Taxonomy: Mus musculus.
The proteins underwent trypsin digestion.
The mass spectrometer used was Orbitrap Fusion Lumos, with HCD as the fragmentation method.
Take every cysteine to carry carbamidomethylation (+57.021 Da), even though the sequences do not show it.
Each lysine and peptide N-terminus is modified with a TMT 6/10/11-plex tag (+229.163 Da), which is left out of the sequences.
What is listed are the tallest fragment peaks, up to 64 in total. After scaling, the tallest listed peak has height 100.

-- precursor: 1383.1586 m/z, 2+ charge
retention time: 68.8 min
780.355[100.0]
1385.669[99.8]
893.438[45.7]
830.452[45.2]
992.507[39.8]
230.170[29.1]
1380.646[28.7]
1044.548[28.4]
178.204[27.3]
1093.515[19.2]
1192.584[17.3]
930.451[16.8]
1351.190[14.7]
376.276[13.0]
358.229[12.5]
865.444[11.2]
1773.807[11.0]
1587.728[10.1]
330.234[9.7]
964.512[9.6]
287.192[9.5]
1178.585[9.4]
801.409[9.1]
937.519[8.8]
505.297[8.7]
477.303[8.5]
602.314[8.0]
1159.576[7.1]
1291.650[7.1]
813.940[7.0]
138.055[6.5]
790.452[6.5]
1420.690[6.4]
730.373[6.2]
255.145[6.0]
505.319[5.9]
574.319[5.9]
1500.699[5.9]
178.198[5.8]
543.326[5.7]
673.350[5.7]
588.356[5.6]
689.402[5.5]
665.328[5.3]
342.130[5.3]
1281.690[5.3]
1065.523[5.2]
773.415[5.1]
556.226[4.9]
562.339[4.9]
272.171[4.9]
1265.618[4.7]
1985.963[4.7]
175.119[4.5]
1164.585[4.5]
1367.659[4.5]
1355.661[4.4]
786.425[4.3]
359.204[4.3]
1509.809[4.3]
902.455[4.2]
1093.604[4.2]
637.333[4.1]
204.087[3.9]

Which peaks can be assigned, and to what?
175.119 = y1; 272.171 = y2; 359.204 = y3; 543.326 = y5; 830.452 = y7; 1044.548 = y9; 1159.576 = y10; 1385.669 = y12; 1500.699 = y13; 1587.728 = y14; 1773.807 = y15; 1985.963 = y17; 287.192 = b1; 358.229 = b2; 505.297 = b3; 665.328 = b4; 780.355 = b5; 893.438 = b6; 992.507 = b7; 1178.585 = b8; 1265.618 = b9; 1380.646 = b10; 255.145 = y2-17; 1367.659 = y12-18; 330.234 = a2; 477.303 = a3; 637.333 = a4; 865.444 = a6; 964.512 = a7; 342.130 = int. DPE; 556.226 = int. PEDVD; 230.170 = cleaved tag

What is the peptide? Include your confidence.
GAFCDLVWSDPEDVDTWAISPR (0.99)

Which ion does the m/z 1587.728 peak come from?
m/z 1587.728 = y14; the last 14 residues (SDPEDVDTWAISPR), charge 1+.

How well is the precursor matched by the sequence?
We calculate m/z 1383.1576, so the error is +0.8 ppm.

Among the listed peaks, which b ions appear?
b1, b2, b3, b4, b5, b6, b7, b8, b9 and b10.